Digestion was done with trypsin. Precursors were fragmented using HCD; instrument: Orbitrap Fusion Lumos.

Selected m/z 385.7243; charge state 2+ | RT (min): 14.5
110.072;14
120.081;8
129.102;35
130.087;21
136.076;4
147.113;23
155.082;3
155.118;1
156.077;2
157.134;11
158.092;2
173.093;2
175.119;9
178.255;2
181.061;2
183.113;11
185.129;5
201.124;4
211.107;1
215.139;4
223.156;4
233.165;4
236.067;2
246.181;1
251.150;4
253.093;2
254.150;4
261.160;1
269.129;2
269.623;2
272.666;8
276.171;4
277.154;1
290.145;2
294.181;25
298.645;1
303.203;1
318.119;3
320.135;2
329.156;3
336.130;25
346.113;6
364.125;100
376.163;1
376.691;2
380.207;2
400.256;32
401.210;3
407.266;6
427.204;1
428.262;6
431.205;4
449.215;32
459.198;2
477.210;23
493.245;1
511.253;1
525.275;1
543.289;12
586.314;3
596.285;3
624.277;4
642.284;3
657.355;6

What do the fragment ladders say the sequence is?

The precursor ion (m/z 385.7243, charge 2+) has a neutral mass of 769.434 Da.

y fragments, read from the C-terminus, starting with one water and one proton (19.018):
y1 147.113: +128.095 = K
y2 246.181: +99.068 = V
y3 303.203: +57.022 = G
y4 400.256: +97.053 = P
y6 586.314: +186.058 = a gap that could be A + D, or E + G
y7 657.355: +71.041 = A
From the end of the y ladder to the whole peptide (MH+): 113.09 = L/I

From these steps alone: LA[186.058 Da]PGVK. Leu and Ile weigh the same, so both are written L.

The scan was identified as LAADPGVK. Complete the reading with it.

186.058 = AD (calculated 186.064)
The whole peptide comes to 769.433 Da, against 769.434 measured.

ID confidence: near certain, 99%
Explained peaks:
129.10  y1-H2O
130.09  y1-NH3
147.11  y1
157.13  a2
185.13  b2
246.18  y2
254.15  internal PGV
303.20  y3
400.26  y4
586.31  y6
657.36  y7